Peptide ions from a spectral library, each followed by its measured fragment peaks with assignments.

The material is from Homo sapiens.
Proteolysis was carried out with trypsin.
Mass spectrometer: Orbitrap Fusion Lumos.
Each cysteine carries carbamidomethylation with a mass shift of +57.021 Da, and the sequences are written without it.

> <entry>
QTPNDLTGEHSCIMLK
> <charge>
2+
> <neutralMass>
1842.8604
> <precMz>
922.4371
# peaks
[129.102, 0.16] (y1-H2O)
[130.086, 0.13] (y1-NH3)
[140.071, 0.16]
[147.113, 0.29] (y1)
[184.108, 0.27]
[185.092, 0.29]
[202.119, 0.24] (a2)
[212.103, 0.48] (b2-H2O)
[213.088, 0.12] (b2-NH3)
[230.114, 0.21] (b2)
[239.114, 0.16]
[260.198, 0.37] (y2)
[303.214, 0.12]
[327.131, 0.89] (int PND)
[327.173, 0.07]
[391.239, 0.31] (y3)
[412.221, 0.12]
[440.215, 0.17] (int PNDL)
[504.324, 0.09] (y4)
[521.201, 0.10]
[538.230, 0.18] (b5-H2O)
[539.214, 0.29] (b5-NH3)
[541.264, 0.08] (int PNDLT)
[556.228, 0.14]
[598.783, 0.08]
[612.774, 0.11]
[644.826, 0.08] (y11++)
[664.352, 0.11] (y5)
[684.280, 0.09]
[718.319, 0.10] (b13-H2O++)
[751.388, 0.28] (y6)
[785.327, 0.10]
[798.879, 0.10] (y14-H2O++)
[799.378, 0.13] (y14-NH3++)
[807.887, 0.89] (y14++)
[808.389, 1.00] (y14++ M+1)
[815.321, 0.09]
[858.410, 0.08] (y15++)
[878.405, 0.17]
[888.447, 0.32] (y7)
[904.925, 0.17]
[905.425, 0.26]
[913.438, 0.25] (precursor-H2O++)
[913.932, 0.60] (precursor-NH3++)
[916.372, 0.13]
[1017.485, 0.11] (y8)
[1029.440, 0.12]
[1074.510, 0.56] (y9)
[1076.498, 0.21]
[1175.558, 0.68] (y10)
[1224.538, 0.16]
[1288.639, 0.28] (y11)
[1323.517, 0.08] (b12-NH3)
[1355.580, 0.13]
[1356.563, 0.09]
[1403.664, 0.14] (y12)
[1436.616, 0.10] (b13-NH3)
[1468.651, 0.08]
[1469.648, 0.09]
[1567.660, 0.10] (b14-NH3)
[1568.657, 0.13] (b14-NH3 M+1)
[1606.752, 0.16]
[1614.764, 0.40] (y14)
[1615.766, 0.44] (y14 M+1)
//
Confidence: 99%

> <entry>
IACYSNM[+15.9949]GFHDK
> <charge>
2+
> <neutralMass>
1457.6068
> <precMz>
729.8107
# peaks
[129.103, 0.09] (y1-H2O)
[133.043, 0.63] (imm C(cam))
[136.076, 0.08] (imm Y)
[147.113, 0.08] (y1)
[157.134, 0.31] (a2)
[175.120, 0.07]
[178.316, 0.15]
[185.129, 0.36] (b2)
[215.050, 0.09]
[232.077, 0.23] (int AC)
[241.156, 0.09]
[253.095, 0.07] (int HD)
[254.151, 0.13]
[262.141, 0.24] (y2)
[269.152, 0.13]
[296.108, 0.36] (int CY-CO)
[317.169, 0.06] (a3)
[324.103, 0.11] (int CY)
[345.162, 0.55] (b3)
[389.221, 0.07]
[399.200, 0.31] (y3)
[544.317, 0.07]
[557.735, 0.08] (y9++)
[558.237, 0.08] (y9++ M+1)
[597.244, 0.08]
[603.294, 0.24] (y5)
[605.756, 0.22] (y10-CH4SO++)
[620.233, 0.06]
[629.246, 0.14] (y10-NH3++)
[637.755, 0.47] (y10++)
[641.273, 0.12] (y11-CH4SO++)
[664.767, 0.06]
[673.273, 0.30] (y11++)
[686.326, 0.07] (y6-CH4SO)
[697.816, 0.09] (precursor-CH4SO++)
[750.330, 0.15] (y6)
[752.324, 0.13]
[753.324, 0.16]
[754.324, 0.22]
[755.317, 0.08]
[800.374, 0.13] (y7-CH4SO)
[835.397, 0.10]
[851.383, 0.08]
[852.396, 0.09]
[853.384, 0.16]
[854.374, 0.07]
[864.370, 0.21] (y7)
[887.406, 0.51] (y8-CH4SO)
[904.363, 0.06]
[933.396, 0.07] (y8-H2O)
[934.381, 0.07] (y8-NH3)
[951.405, 1.00] (y8)
[953.423, 0.09]
[962.466, 0.06]
[1050.469, 0.41] (y9-CH4SO)
[1068.475, 0.07]
[1069.460, 0.11]
[1090.488, 0.06]
[1114.469, 0.66] (y9)
[1210.500, 0.22] (y10-CH4SO)
[1211.482, 0.08]
[1256.496, 0.07] (y10-H2O)
[1274.499, 0.36] (y10)
[1345.538, 0.13] (y11)
//
Confidence: 99%

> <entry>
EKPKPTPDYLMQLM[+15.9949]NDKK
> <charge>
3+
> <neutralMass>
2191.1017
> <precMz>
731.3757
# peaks
[104.053, 0.07] (imm M)
[129.102, 1.00] (y1-H2O)
[136.076, 0.09] (imm Y)
[147.113, 0.12] (y1)
[199.109, 0.07] (int PT)
[213.088, 0.06] (int PD)
[222.125, 0.17]
[226.156, 0.39] (int KP)
[240.135, 0.69] (b2-H2O)
[258.146, 0.06] (b2)
[275.209, 0.22] (y2)
[355.200, 0.07] (b3)
[438.231, 0.11]
[446.732, 0.06] (y7++)
[504.279, 0.08] (y4)
[505.772, 0.06]
[512.252, 0.10] (y8++)
[514.776, 0.06]
[519.766, 0.12] (b9-H2O++)
[562.813, 0.06]
[576.310, 0.12] (b10-H2O++)
[585.318, 0.12] (b10++)
[587.316, 0.06] (y5-CH4SO)
[636.337, 0.09] (int PKPTPD)
[645.998, 0.06]
[650.335, 0.08]
[651.318, 0.22] (y5)
[663.385, 0.06] (b6-H2O)
[688.695, 0.06]
[700.404, 0.10] (y6-CH4SO)
[704.381, 0.06]
[710.044, 0.11] (precursor-CH4SO+++)
[714.867, 0.06] (b12++)
[724.371, 0.09] (y12-CH4SO++)
[725.376, 0.20] (precursor-H2O+++)
[747.379, 0.06] (y6-NH3)
[756.369, 0.27] (y12++)
[764.402, 0.33] (y6)
[799.405, 0.12]
[811.436, 0.06]
[823.419, 0.12] (y14-CH4SO++)
[828.463, 0.09] (y7-CH4SO)
[846.414, 0.07] (y14-H2O++)
[855.419, 0.53] (y14++)
[874.439, 0.07]
[875.447, 0.18]
[892.460, 0.34] (y7)
[912.482, 0.14]
[919.462, 0.07] (y15++)
[935.992, 0.12] (y16-CH4SO++)
[959.495, 0.25] (y8-CH4SO)
[967.993, 0.41] (y16++)
[1023.500, 0.51] (y8)
[1038.526, 0.13] (b9-H2O)
[1043.525, 0.06]
[1056.541, 0.26] (b9)
[1072.579, 0.07] (y9-CH4SO)
[1136.583, 0.11] (y9)
[1151.612, 0.09] (b10-H2O)
[1169.626, 0.17] (b10)
[1171.610, 0.10]
[1299.645, 0.06] (y10)
[1300.659, 0.13] (b11)
[1512.725, 0.08]
//
Confidence: 99%

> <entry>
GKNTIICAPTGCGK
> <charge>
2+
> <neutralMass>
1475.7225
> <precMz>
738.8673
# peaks
[129.103, 0.28] (y1-H2O)
[130.086, 0.07] (y1-NH3)
[130.747, 0.05]
[166.974, 0.05]
[186.125, 0.36] (b2)
[204.136, 0.10] (y2)
[216.099, 0.08] (int NT)
[282.155, 0.08] (b3-H2O)
[300.171, 0.12] (b3)
[329.180, 0.10]
[384.194, 0.07] (b4-NH3)
[401.216, 0.12] (b4)
[421.189, 0.18] (y4)
[468.288, 0.08]
[486.303, 0.11] (a5)
[496.290, 0.09] (b5-H2O)
[497.284, 0.09]
[514.298, 0.14] (b5)
[582.361, 0.08]
[619.291, 0.76] (y6)
[621.965, 0.08]
[627.386, 0.10] (b6)
[690.328, 0.39] (y7)
[707.348, 0.16]
[730.360, 0.24] (precursor-NH3++)
[730.876, 0.09]
[762.445, 0.14]
[850.360, 0.68] (y8)
[963.444, 1.00] (y9)
[1076.528, 0.30] (y10)
[1177.571, 0.20] (y11)
[1291.626, 0.20] (y12)
//
Confidence: 99%

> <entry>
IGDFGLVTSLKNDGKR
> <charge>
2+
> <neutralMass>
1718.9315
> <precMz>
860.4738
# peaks
[104.067, 0.05]
[104.783, 0.06]
[113.091, 0.06]
[114.466, 0.06]
[115.087, 0.05]
[120.082, 0.09] (imm F)
[124.607, 0.06]
[129.103, 0.07]
[144.899, 0.07]
[154.546, 0.07]
[175.119, 0.43] (y1)
[176.596, 0.08]
[178.294, 0.16]
[190.617, 0.08]
[286.142, 0.33] (b3)
[290.325, 0.08]
[304.165, 0.08]
[318.180, 0.13] (int FGL)
[320.125, 0.11] (int GDF)
[341.353, 0.09]
[360.236, 0.65] (y3)
[377.150, 0.12] (int GDFG)
[405.217, 0.19] (a4)
[433.209, 0.14] (b4)
[462.236, 0.16] (a5)
[475.265, 0.12] (y4)
[477.685, 0.09]
[490.234, 0.46] (b5)
[572.302, 0.10]
[575.324, 0.13] (a6)
[585.379, 0.25]
[589.307, 0.20] (y5)
[590.300, 0.30]
[603.318, 0.25] (b6)
[644.368, 0.15] (y12++)
[644.875, 0.21] (y12++ M+1)
[649.223, 0.09]
[717.406, 0.18] (y6)
[717.913, 0.31] (y13++)
[718.404, 0.64]
[775.420, 0.14] (y14++)
[798.621, 0.10]
[804.440, 0.18]
[831.472, 0.17]
[851.457, 0.11] (precursor-H2O++)
[851.963, 0.30] (precursor-NH3++)
[917.520, 0.45] (y8)
[1018.569, 1.00] (y9)
[1117.633, 0.62] (y10)
[1118.634, 0.70] (y10 M+1)
[1230.747, 0.16]
[1287.730, 0.17] (y12)
[1288.740, 0.28]
[1361.722, 0.18]
//
Confidence: 99%